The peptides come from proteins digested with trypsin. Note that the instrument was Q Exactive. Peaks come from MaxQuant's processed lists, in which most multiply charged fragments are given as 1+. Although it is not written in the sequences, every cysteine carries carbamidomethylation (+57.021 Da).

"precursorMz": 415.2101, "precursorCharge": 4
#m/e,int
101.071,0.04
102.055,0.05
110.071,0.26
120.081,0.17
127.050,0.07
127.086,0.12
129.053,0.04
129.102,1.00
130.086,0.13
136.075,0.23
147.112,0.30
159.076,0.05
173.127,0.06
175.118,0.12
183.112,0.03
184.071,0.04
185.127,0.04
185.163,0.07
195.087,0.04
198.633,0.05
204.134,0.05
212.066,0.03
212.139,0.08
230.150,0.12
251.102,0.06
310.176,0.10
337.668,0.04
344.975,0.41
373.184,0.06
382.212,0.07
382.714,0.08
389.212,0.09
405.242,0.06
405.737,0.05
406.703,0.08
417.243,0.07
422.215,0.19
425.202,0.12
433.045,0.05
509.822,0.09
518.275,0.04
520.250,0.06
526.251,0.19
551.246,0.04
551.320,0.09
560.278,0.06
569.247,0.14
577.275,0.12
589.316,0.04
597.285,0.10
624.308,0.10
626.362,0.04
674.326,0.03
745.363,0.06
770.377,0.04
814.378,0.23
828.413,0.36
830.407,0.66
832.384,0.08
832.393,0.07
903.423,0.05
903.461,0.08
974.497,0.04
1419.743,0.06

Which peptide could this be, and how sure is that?
TKPPLDHNASATDYK
P(correct): 0.99

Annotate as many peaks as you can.
  147.112 y_1
  310.176 y_2
  425.202 y_3
  526.251 y_4
  597.285 y_5
  230.150 b_2
  903.461 b_8
  974.497 b_9
  129.102 y_1-H2O
  130.086 y_1-NH3
  770.377 y_14-NH3++
  212.139 b_2-H2O
  560.278 PPLDH internal
  577.275 PLDHN internal
  674.326 PPLDHN internal
  110.071 immonium H
  136.075 immonium Y

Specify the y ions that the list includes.
y1, y2, y3, y4 and y5.

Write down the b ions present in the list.
b2, b8 and b9.

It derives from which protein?
Supervillin (SVIL, O95425), residues 896 to 910.

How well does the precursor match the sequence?
Computed m/z 415.2100, giving +0.3 ppm error.